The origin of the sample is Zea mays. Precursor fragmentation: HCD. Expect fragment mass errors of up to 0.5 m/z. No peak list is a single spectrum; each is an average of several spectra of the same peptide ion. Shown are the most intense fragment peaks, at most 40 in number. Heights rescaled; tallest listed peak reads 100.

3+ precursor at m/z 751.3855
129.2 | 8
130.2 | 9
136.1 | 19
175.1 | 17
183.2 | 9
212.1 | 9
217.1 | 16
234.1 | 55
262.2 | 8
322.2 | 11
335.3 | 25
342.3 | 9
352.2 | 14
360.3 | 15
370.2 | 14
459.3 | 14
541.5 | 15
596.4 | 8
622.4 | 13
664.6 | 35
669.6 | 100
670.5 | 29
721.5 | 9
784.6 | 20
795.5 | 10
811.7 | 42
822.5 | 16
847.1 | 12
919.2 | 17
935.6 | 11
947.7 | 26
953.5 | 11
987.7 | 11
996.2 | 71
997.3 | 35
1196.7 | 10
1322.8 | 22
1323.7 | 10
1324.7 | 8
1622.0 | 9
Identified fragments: 360.3 is y3 +GRK, 459.3 is y4 +V, 669.6 is y6 +PL, 335.3 is y6^2+, 784.6 is y7 +D, 1196.7 is y11, 1622.0 is y15, 811.7 is y15^2+, 541.5 is y15^3+, 847.1 is y16^2+ +A, 919.2 is y18^2+ +GS, 947.7 is y19^2+ +G, 996.2 is y20^2+ +P, 664.6 is y20^3+, 262.2 is b2 +NF, 129.2 is y1-18, 130.2 is y1-17, 234.1 is a2, 342.3 is y3-18 or b3-17, 670.5 is y6 isotope
Match: NFPGGSAPEAQAQNVDPLVGRK
Match confidence: 0.99
Mods: none
Molecular formula: C97H154N30O32
Share of listed intensity explained: 66%